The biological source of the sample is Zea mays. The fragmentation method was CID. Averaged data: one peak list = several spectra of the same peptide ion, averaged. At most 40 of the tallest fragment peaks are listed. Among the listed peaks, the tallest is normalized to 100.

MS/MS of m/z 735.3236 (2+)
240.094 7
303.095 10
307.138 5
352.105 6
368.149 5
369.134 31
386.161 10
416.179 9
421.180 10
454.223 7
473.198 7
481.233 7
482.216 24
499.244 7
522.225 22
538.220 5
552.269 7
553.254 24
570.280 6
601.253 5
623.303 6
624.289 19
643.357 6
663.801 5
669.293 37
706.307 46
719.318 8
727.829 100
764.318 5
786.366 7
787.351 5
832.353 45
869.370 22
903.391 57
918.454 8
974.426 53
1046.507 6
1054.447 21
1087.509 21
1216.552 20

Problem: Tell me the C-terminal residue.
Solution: The residue is lysine (K).

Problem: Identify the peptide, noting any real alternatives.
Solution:
* [+42.0106]-MEIGQYPASGC[+57.0215]SK (firm, 99%)

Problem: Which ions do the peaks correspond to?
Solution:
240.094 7 n/a
303.095 10 b2
307.138 5 n/a
352.105 6 n/a
368.149 5 n/a
369.134 31 n/a
386.161 10 n/a
416.179 9 b3
421.180 10 n/a
454.223 7 n/a
473.198 7 b4
481.233 7 n/a
482.216 24 n/a
499.244 7 n/a
522.225 22 n/a
538.220 5 y5
552.269 7 n/a
553.254 24 n/a
570.280 6 n/a
601.253 5 b5
623.303 6 n/a
624.289 19 n/a
643.357 6 n/a
663.801 5 n/a
669.293 37 n/a
706.307 46 y7
719.318 8 n/a
727.829 100 n/a
764.318 5 b6
786.366 7 n/a
787.351 5 n/a
832.353 45 n/a
869.370 22 y8
903.391 57 n/a
918.454 8 n/a
974.426 53 n/a
1046.507 6 n/a
1054.447 21 y10
1087.509 21 n/a
1216.552 20 n/a

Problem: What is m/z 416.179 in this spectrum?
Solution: m/z 416.179 represents b3, namely the first 3 residues (MEI), charge 1+.

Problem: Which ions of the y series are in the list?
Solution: y5, y7, y8 and y10.

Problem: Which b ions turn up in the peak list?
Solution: b2, b3, b4, b5 and b6.